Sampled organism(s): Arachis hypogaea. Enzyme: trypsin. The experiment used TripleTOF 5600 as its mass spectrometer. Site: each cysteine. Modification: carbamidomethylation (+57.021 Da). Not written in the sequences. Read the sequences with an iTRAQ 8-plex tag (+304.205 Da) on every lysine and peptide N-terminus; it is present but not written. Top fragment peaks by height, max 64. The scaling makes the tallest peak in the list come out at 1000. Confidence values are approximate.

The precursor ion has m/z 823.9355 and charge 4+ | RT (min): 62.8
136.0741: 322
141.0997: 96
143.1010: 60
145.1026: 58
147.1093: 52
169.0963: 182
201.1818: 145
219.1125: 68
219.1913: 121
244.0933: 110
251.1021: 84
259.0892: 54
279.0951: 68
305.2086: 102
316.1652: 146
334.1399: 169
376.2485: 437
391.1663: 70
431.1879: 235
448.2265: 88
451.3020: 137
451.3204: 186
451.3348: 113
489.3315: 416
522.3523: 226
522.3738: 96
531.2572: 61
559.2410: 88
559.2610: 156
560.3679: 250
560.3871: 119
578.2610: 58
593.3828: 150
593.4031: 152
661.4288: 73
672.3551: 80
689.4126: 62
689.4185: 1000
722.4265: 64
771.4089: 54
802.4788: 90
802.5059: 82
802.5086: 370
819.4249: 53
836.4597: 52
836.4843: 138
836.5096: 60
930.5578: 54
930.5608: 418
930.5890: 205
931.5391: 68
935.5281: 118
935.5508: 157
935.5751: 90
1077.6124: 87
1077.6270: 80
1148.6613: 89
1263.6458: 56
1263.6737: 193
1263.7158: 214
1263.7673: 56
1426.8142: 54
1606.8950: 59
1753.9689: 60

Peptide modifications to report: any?
No.

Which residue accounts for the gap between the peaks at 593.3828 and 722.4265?
The spacing comes out at 129.0437. That corresponds to glutamate (E), residue mass 129.0426.

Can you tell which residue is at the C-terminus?
K (lysine).

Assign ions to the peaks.
451.3204 y1 +K
522.3523 y2 +A
593.3828 y3 +A
722.4265 y4 +E
836.4843 y5 +N
935.5508 y6 +V
1606.8950 y12
1753.9689 y13 +F
376.2485 b1 +A
489.3315 b2 +I
560.3679 b3 +A
689.4126 b4 +E
802.5059 b5 +I
930.5578 b6 +Q
1077.6270 b7 +F
1148.6613 b8 +A
1263.6737 b9 +D
316.1652 int(FPA)
334.1399 int(FAD)
136.0741 immonium Y

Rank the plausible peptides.
AIAEIQFADYIFPAFDQIVNEAAK
Confidence: confident, 99%

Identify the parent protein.
3-methyl-2-oxobutanoate dehydrogenase (2-methylpropanoyl-transferring) (Ahy_A05g023037, A0A445D2C3), residues 114 to 137.